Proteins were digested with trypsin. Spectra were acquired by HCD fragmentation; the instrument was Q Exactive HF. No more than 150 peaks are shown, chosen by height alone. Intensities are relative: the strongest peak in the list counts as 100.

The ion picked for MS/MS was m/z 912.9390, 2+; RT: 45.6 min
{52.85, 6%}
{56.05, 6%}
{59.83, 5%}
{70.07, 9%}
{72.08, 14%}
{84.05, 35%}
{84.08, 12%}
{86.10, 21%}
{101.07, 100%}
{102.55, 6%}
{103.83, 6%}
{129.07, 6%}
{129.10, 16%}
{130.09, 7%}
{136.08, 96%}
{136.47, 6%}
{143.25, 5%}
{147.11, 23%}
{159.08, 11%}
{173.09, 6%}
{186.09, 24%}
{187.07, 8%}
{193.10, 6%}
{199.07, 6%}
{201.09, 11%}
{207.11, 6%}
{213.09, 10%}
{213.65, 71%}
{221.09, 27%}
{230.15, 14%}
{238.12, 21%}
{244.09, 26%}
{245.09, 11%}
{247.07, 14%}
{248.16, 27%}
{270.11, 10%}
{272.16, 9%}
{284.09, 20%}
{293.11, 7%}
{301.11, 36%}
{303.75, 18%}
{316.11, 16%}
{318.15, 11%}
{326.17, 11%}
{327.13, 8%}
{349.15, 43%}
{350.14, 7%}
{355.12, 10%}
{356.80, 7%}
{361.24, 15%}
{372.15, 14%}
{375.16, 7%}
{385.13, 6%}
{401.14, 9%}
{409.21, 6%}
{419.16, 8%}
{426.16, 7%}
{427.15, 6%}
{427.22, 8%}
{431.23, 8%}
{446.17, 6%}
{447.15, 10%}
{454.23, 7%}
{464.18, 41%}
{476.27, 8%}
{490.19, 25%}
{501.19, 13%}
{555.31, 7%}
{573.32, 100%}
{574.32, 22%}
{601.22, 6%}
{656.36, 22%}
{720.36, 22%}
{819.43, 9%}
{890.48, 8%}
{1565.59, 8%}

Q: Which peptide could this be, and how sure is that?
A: YGQDAESAIAVM(+15.99)PDLTK
Estimated probability: 0.99

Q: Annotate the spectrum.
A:
147.11  y1+
248.16  y2+
361.24  y3+
476.27  y4+
573.32  y5+
720.36  y6+
819.43  y7+
890.48  y8+
221.09  b2+
349.15  b3+
464.18  b4+
129.10  y1-H2O+
130.09  y1-NH3+
230.15  y2-H2O+
555.31  y5-H2O+
656.36  y6-CH4SO+
446.17  b4-H2O+
447.15  b4-NH3+
193.10  a2+
159.08  int. SA
173.09  int. AE-CO
186.09  int. GQ
187.07  int. DA
201.09  int. AE
213.09  int. PD
244.09  int. QD
245.09  int. M(+15.99)P
272.16  int. SAI
301.11  int. GQD
316.11  int. DAE
318.15  int. AVM(+15.99)
326.17  int. PDL
372.15  int. GQDA
427.22  int. PDLT
431.23  int. IAVM(+15.99)
70.07  imm. P
72.08  imm. V
84.05  imm. E-H2O
84.08  imm. K-NH3
86.10  imm. L/I
101.07  imm. Q
136.08  imm. Y
574.32  y5+ iso1

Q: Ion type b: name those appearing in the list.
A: b2, b3 and b4.